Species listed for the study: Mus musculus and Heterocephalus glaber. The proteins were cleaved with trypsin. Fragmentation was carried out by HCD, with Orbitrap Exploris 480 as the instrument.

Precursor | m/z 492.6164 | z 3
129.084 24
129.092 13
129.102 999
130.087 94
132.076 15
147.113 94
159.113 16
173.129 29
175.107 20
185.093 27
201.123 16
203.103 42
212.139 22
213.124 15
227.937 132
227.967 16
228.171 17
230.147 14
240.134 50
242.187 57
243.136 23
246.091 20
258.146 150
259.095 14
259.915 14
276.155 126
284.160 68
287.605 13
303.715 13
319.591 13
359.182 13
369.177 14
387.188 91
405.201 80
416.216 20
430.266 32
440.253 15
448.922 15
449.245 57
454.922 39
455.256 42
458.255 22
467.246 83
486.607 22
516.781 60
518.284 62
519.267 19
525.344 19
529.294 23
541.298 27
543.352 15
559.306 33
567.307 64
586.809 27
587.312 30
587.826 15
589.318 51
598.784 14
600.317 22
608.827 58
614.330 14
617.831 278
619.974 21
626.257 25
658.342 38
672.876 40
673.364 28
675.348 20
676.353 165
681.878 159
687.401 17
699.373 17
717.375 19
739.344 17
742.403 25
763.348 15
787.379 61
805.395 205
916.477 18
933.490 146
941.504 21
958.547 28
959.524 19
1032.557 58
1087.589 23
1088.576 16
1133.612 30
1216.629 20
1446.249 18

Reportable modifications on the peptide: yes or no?
No, there is none to report.

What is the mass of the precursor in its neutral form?
In daltons, 1474.827, from (m/z − 1.00728) × 3.

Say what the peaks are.
y1-H2O (129.10) | y1-NH3 (130.09) | y1 (147.11) | internal-TV-CO (173.13) | internal-TV (201.12) | y3(2+) (203.10) | internal-VK (228.17) | b2 (242.19) | internal-IE (243.14) | y2-H2O (258.15) | internal-EE (259.10) | y2 (276.16) | y3-H2O (387.19) | y3 (405.20) | internal-KESA (416.22) | internal-KTTV (430.27) | y12(3+) (454.92) | y12(3+) M+1 (455.26) | y8(2+) (467.25) | parent-H2O(3+) (486.61) | y9(2+) (516.78) | y4 (518.28) | b5-H2O (525.34) | b5 (543.35) | y10(2+) (567.31) | y5 (589.32) | y11-H2O(2+) (608.83) | y11(2+) (617.83) | y6-H2O (658.34) | y12-H2O(2+) (672.88) | y12-NH3(2+) (673.36) | y6 (676.35) | y12(2+) (681.88) | y7-H2O (787.38) | y7 (805.40) | y8 (933.49) | b9 (958.55) | y9 (1032.56) | y10 (1133.61) | y11-H2O (1216.63)

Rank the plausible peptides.
IKTTVKESAIEEK (99%)